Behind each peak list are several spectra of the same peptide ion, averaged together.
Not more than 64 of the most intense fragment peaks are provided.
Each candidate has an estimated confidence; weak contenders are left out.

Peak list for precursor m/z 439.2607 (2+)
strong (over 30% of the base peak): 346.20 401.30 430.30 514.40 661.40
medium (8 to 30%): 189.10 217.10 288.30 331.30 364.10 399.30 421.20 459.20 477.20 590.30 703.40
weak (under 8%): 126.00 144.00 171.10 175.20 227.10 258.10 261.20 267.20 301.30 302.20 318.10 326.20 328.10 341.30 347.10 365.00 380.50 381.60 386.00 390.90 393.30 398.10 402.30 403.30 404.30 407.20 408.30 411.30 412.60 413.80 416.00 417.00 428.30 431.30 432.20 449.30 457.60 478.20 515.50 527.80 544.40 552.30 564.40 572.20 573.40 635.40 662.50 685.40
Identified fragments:
175.20 → y1 +R
288.30 → y2 +L
401.30 → y3 +I
514.40 → y4 +I
661.40 → y5 +F
331.30 → y5^2
217.10 → b2 +DT
364.10 → b3 +F
477.20 → b4 +I
590.30 → b5 +I
703.40 → b6 +L
346.20 → b3-H2O
459.20 → b4-H2O
685.40 → b6-H2O
189.10 → a2
430.30 → precursor-H2O^2
365.00 → b3+i
402.30 → y3+i
478.20 → b4+i
515.50 → y4+i
662.50 → y5+i
What it could be:
* DTFIILR, 0.99
PTMs: none
Chemical formula: C41H68N10O11
Backbone bonds with an ion: 5 of 6
From protein: Phospho-2-dehydro-3-deoxyheptonate aldolase, tyrosine-inhibited (aro4, Q9UT09)
Position in protein: 240-246
Protein's organism: Schizosaccharomyces pombe

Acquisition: Species of origin: Schizosaccharomyces pombe. Fragmentation: CID. Fragment m/z values are accurate only to about 0.5.